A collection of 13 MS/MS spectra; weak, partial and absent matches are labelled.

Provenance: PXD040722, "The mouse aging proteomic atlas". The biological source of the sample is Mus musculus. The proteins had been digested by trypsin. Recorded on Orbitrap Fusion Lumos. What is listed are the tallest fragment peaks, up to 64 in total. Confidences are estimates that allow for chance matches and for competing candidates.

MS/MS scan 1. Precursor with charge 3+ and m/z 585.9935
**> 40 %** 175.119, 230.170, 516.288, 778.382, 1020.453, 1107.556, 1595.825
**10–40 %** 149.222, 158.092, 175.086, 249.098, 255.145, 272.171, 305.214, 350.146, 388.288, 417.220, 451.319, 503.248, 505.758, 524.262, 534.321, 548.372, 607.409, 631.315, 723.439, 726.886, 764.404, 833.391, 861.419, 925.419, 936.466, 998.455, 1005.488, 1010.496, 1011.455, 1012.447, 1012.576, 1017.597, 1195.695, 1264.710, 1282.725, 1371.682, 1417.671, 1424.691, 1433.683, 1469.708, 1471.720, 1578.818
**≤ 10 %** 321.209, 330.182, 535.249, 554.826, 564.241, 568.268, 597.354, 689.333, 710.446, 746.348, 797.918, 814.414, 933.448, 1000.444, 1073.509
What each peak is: 175.119 is y1 +R, 272.171 is y2 +P, 689.333 is y5 +QSW[Oxidation], 833.391 is y7 +SG, 534.321 is b5 2+, 1195.695 is b6 +Q, 1282.725 is b7 +S, 158.092 is y1-NH3, 255.145 is y2-NH3, 1264.710 is b7-H2O, 305.214 is intact tag
Peptide matches:
- [TMTpro]-K[TMTpro]GESGQSW[Oxidation]PR (confidence 75%)

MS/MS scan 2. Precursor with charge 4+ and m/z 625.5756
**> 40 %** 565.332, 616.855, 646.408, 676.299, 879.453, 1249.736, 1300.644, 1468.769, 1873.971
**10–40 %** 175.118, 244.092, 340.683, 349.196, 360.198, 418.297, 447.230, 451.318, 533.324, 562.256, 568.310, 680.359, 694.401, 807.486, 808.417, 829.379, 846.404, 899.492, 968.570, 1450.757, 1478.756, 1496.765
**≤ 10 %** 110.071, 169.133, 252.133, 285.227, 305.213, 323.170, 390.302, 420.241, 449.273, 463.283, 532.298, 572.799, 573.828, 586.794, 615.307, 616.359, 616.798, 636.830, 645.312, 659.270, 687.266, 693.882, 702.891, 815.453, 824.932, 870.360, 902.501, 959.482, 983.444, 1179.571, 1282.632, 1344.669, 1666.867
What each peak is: none
Peptide matches: no confident match

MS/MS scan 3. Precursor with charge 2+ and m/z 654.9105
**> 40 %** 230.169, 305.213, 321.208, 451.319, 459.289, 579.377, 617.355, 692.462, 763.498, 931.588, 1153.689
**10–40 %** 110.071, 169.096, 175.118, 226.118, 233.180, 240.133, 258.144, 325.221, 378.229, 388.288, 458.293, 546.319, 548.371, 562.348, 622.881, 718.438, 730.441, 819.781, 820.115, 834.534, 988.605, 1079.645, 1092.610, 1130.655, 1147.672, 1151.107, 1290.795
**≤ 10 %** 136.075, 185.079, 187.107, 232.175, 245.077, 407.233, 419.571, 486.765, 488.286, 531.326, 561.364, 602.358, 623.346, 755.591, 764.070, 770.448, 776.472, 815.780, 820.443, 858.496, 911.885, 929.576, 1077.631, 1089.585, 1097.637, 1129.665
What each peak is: none
Peptide matches: no reliable match

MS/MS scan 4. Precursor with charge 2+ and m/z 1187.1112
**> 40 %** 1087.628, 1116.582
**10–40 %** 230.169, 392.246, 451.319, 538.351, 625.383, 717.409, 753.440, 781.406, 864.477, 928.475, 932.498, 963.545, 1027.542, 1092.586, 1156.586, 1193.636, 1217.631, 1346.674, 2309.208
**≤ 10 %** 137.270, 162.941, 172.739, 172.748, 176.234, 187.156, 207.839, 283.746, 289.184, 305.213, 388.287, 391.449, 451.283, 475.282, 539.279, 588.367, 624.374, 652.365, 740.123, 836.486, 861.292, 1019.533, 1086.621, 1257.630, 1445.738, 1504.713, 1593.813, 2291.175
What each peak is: none
Peptide matches: no confident match

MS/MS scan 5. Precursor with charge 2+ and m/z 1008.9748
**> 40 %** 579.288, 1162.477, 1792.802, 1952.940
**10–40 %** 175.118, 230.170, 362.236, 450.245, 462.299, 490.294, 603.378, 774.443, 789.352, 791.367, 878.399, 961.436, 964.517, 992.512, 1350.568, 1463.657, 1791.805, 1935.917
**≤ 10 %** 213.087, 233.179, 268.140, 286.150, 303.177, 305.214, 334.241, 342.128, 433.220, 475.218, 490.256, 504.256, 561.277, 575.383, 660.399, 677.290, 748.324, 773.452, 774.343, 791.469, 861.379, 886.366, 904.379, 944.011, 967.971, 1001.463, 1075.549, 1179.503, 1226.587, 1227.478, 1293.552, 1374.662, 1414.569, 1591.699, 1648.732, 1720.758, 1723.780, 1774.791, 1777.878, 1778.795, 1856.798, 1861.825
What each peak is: 175.118 is y1 +R, 303.177 is y2 +Q, 450.245 is y3 +F, 579.288 is y4 +E, 791.367 is y6 +PD, 878.399 is y7 +S, 1414.569 is y11, 362.236 is b1 +[TMTpro]-G, 490.294 is b2 +Q, 603.378 is b3 +L, 660.399 is b4 +G, 774.443 is b5 +N, 992.512 is b6 +W[Dioxidation], 1226.587 is b8 +M[Oxidation]S, 286.150 is y2-NH3, 433.220 is y3-NH3, 561.277 is y4-H2O, 677.290 is y5-NH3, 774.343 is y6-NH3, 861.379 is y7-NH3, 961.436 is y8-CH4SO, 1179.503 is y9-CH4SO, 1293.552 is y10-CH4SO, 1350.568 is y11-CH4SO, 1463.657 is y12-CH4SO, 1075.549 is b7-CH4SO, 1374.662 is b10-CH4SO, 334.241 is a1, 462.299 is a2, 575.383 is a3, 964.517 is a6, 213.087 is int PD, 342.128 is int PDE, 305.214 is intact tag
Peptide matches:
- [TMTpro]-GQLGNW[Dioxidation]M[Oxidation]SPDEFQR (confidence 90%)
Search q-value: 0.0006
Residues the ladder does not order: P9-D10

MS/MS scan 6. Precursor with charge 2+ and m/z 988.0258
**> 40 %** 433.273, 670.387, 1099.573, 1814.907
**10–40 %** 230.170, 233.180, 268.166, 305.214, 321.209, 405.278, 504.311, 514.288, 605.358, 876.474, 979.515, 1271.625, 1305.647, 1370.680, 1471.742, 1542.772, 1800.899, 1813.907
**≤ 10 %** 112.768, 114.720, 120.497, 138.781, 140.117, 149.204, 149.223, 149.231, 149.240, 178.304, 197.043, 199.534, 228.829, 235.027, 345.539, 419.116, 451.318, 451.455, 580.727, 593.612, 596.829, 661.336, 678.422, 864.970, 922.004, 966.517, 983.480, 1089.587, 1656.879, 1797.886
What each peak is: 514.288 is y5, 670.387 is y6 +R, 1099.573 is y10, 1271.625 is y12 +GD, 1370.680 is y13 +V, 1471.742 is y14 +T, 1542.772 is y15 +A, 433.273 is b1 +[TMTpro]-Q, 504.311 is b2 +A, 605.358 is b3 +T, 876.474 is b6 +VGD, 1089.587 is b8 +VN, 1305.647 is b10 +TD, 864.970 is b14 2+, 983.480 is y9-NH3, 405.278 is a1, 979.515 is p-NH3 2+, 268.166 is int PGL, 305.214 is intact tag
Peptide matches:
- [TMTpro]-QATVGDVNTDRPGLLD (confidence 99%)
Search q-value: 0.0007
Residues the ladder does not order: G5-D6, V7-N8, T9-D10, P12-L14, L15-D16

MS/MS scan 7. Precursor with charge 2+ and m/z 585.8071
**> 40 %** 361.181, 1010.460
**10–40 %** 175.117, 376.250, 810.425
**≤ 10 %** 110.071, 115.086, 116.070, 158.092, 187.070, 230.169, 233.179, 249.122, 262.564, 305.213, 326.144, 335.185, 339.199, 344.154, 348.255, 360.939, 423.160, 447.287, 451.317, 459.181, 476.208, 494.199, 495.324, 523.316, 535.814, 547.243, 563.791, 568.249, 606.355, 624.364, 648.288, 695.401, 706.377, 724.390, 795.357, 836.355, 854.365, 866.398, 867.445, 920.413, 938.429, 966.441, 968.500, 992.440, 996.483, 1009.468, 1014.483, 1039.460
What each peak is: 175.117 is y1 +R, 361.181 is y3 +GE, 476.208 is y4 +D, 547.243 is y5 +A, 648.288 is y6 +T, 795.357 is y7 +F, 376.250 is b1 +[TMTpro]-A, 523.316 is b2 +F, 624.364 is b3 +T, 695.401 is b4 +A, 810.425 is b5 +D, 867.445 is b6 +G, 996.483 is b7 +E, 158.092 is y1-NH3, 344.154 is y3-NH3, 459.181 is y4-NH3, 606.355 is b3-H2O, 348.255 is a1, 495.324 is a2, 187.070 is int AD, 249.122 is int FT, 305.213 is intact tag
Peptide matches:
- [TMTpro]-AFTADGER (confidence 99%)
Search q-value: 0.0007
Residues the ladder does not order: none

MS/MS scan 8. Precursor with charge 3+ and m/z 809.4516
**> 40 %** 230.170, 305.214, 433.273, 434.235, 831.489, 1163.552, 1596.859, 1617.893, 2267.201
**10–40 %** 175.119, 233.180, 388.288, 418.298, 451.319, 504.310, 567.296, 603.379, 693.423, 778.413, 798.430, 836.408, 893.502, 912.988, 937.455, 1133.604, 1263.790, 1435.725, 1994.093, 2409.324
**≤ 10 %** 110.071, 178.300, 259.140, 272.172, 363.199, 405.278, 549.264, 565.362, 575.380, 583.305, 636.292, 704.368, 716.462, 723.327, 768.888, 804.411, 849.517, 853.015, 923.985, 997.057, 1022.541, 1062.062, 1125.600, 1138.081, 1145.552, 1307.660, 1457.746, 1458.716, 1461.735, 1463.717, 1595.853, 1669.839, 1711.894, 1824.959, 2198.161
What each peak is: 175.119 is y1 +R, 363.199 is y3 +ST, 434.235 is y4 +A, 549.264 is y5 +D, 636.292 is y6 +S, 723.327 is y7 +S, 836.408 is y8 +L, 937.455 is y9 +T, 1163.552 is y11 +PE, 1595.853 is y12 +K[TMTpro], 798.430 is y12 2+, 433.273 is b1 +[TMTpro]-Q, 504.310 is b2 +A, 603.379 is b3 +V, 716.462 is b4 +L, 831.489 is b5 +D, 1263.790 is b6 +K[TMTpro], 997.057 is b13 2+, 259.140 is y2-NH3, 1145.552 is y11-H2O, 405.278 is a1, 575.380 is a3, 305.214 is intact tag
Peptide matches:
- [TMTpro]-QAVLDK[TMTpro]PETLSSDASTR (confidence 99%)
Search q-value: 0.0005
Residues the ladder does not order: P7-E8, S15-T16

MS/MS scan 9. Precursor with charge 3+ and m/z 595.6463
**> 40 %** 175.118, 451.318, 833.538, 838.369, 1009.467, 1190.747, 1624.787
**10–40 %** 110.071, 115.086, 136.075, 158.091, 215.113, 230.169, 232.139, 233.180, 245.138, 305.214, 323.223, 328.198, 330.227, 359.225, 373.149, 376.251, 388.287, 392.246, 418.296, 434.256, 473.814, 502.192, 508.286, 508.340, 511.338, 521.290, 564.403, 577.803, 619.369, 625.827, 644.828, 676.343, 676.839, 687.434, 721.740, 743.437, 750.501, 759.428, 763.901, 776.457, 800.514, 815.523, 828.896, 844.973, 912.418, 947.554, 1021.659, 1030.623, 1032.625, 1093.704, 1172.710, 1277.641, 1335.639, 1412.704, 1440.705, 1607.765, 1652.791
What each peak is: 175.118 is y1 +R, 232.139 is y2 +G, 508.286 is y4 +YL, 912.418 is y7 +GW[Dioxidation]E, 1009.467 is y8 +P, 676.343 is y11 2+ +SVR, 434.256 is b1 +[TMTpro]-E, 521.290 is b2 +S, 776.457 is b4 +VR, 1277.641 is b8, 1440.705 is b9 +Y, 158.091 is y1-NH3, 215.113 is y2-NH3, 328.198 is y3-NH3, 838.369 is y6-NH3, 759.428 is b4-NH3, 1412.704 is a9, 373.149 is int PGW[Dioxidation], 502.192 is int PGW[Dioxidation]E, 136.075 is immonium Y, 305.214 is intact tag
Peptide matches:
- [TMTpro]-ESVRPGW[Dioxidation]EYLGR (confidence 85%)
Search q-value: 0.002
Residues the ladder does not order: V3-R4, G6-E8

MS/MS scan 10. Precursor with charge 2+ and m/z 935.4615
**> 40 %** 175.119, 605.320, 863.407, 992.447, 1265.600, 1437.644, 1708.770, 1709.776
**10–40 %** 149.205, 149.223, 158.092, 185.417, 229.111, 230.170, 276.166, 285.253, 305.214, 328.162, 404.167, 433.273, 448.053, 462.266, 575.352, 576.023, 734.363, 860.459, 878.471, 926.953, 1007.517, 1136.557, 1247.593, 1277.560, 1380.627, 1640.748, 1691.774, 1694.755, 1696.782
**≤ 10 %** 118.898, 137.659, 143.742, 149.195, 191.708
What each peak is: 175.119 is y1 +R, 276.166 is y2 +T, 462.266 is y4 +VS, 575.352 is y5 +I, 878.471 is y7 +W[Oxidation]T, 1007.517 is y8 +E, 1136.557 is y9 +E, 1265.600 is y10 +E, 1380.627 is y11 +D, 1437.644 is y12 +G, 433.273 is b1 +[TMTpro]-Q, 605.320 is b3 +GD, 734.363 is b4 +E, 863.407 is b5 +E, 992.447 is b6 +E, 158.092 is y1-NH3, 860.459 is y7-H2O, 1247.593 is y10-H2O, 1277.560 is b8-H2O, 926.953 is p-NH3 2+, 305.214 is intact tag
Peptide matches:
- [TMTpro]-QGDEEEW[Oxidation]TIVSTR (confidence 75%)

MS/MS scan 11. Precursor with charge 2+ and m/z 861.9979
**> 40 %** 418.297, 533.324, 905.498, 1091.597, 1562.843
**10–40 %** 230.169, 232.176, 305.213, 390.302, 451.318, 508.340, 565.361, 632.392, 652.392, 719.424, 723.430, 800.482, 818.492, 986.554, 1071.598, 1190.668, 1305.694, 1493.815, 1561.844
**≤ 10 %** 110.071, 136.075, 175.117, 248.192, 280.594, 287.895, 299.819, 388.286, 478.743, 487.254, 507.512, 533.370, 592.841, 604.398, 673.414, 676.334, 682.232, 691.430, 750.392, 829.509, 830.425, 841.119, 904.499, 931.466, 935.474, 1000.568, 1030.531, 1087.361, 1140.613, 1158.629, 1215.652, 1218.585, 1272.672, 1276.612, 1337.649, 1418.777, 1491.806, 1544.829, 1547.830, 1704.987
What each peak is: 451.318 is y1 +K[TMTpro], 508.340 is y2 +G, 565.361 is y3 +G, 652.392 is y4 +S, 723.430 is y5 +A, 905.498 is y7 +E[Dehydrated]A, 1091.597 is y9 +SV, 1190.668 is y10 +V, 1305.694 is y11 +D, 418.297 is b1 +[TMTpro]-I, 533.324 is b2 +D, 632.392 is b3 +V, 719.424 is b4 +S, 818.492 is b5 +V, 1000.568 is b7 +E[Dehydrated]A, 1071.598 is b8 +A, 1158.629 is b9 +S, 1215.652 is b10 +G, 1272.672 is b11 +G, 986.554 is y8-H2O, 800.482 is b5-H2O, 1140.613 is b9-H2O, 390.302 is a1, 604.398 is a3, 691.430 is a4, 305.213 is intact tag
Peptide matches:
- [TMTpro]-IDVSVE[Dehydrated]AASGGK[TMTpro] (confidence 90%)
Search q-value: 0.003
Residues the ladder does not order: E6-A7

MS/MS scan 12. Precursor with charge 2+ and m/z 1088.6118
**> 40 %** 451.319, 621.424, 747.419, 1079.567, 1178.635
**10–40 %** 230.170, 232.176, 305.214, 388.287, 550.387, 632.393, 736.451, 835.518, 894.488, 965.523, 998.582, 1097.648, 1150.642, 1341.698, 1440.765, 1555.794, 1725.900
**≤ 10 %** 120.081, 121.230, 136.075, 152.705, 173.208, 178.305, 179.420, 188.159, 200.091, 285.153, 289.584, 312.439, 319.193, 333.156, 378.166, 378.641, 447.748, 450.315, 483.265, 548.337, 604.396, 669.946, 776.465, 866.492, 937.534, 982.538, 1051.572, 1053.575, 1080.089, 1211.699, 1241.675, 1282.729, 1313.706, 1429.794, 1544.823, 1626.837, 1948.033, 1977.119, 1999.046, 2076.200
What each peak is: 451.319 is y1 +K[TMTpro], 550.387 is y2 +V, 621.424 is y3 +A, 736.451 is y4 +D, 835.518 is y5 +V, 998.582 is y6 +Y, 1097.648 is y7 +V, 1211.699 is y8 +N, 1282.729 is y9 +A, 1429.794 is y10 +F, 1544.823 is y11 +D, 632.393 is b2 +[TMTpro]-VK[Succinyl], 747.419 is b3 +D, 894.488 is b4 +F, 965.523 is b5 +A, 1079.567 is b6 +N, 1178.635 is b7 +V, 1341.698 is b8 +Y, 1440.765 is b9 +V, 1555.794 is b10 +D, 1626.837 is b11 +A, 1725.900 is b12 +V, 604.396 is a2, 866.492 is a4, 937.534 is a5, 1051.572 is a6, 1150.642 is a7, 1313.706 is a8, 1080.089 is p-NH3 2+, 285.153 is int ANV, 333.156 is int FAN, 378.166 is int YVD, 120.081 is immonium F, 136.075 is immonium Y, 305.214 is intact tag
Peptide matches:
- [TMTpro]-VK[Succinyl]DFANVYVDAVK[TMTpro] (confidence 90%)
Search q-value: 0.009
Residues the ladder does not order: V1-K2

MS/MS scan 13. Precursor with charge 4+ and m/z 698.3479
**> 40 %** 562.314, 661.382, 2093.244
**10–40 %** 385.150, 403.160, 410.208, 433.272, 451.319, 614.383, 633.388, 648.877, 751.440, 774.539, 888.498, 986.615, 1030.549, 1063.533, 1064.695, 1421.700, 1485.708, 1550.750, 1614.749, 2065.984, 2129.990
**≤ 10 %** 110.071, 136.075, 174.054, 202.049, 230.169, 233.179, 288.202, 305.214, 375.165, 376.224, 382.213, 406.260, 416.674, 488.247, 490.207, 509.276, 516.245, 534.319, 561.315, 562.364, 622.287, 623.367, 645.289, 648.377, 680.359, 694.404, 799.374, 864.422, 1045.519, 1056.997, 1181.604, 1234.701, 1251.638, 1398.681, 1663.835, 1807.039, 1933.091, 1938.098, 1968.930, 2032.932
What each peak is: 451.319 is y1 +K[TMTpro], 614.383 is y2 +Y, 751.440 is y3 +H, 376.224 is y3 2+, 888.498 is y4 +H, 509.276 is y5 2+ +E, 1251.638 is y7 +AY, 1398.681 is y8 +M[Oxidation], 1485.708 is y9 +S, 1614.749 is y10 +E, 864.422 is y11 2+ +L, 2032.932 is y13 +SW[Dioxidation], 2129.990 is y14 +P, 433.272 is b1 +[TMTpro]-Q, 562.314 is b2 +E, 661.382 is b3 +V, 1063.533 is b6 +PSW[Dioxidation], 1550.750 is y10-CH4SO, 1663.835 is y11-CH4SO, 1968.930 is y13-CH4SO, 2065.984 is y14-CH4SO, 1045.519 is b6-H2O, 534.319 is a2, 633.388 is a3, 385.150 is int PSW[Dioxidation]-H2O, 403.160 is int PSW[Dioxidation], 516.245 is int PSW[Dioxidation]L, 645.289 is int PSW[Dioxidation]LE, 110.071 is immonium H, 136.075 is immonium Y, 305.214 is intact tag
Peptide matches:
- [TMTpro]-QEVPSW[Dioxidation]LESM[Oxidation]AYEHHYK[TMTpro] (confidence 85%)
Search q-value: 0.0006
Residues the ladder does not order: S5-W6, A11-Y12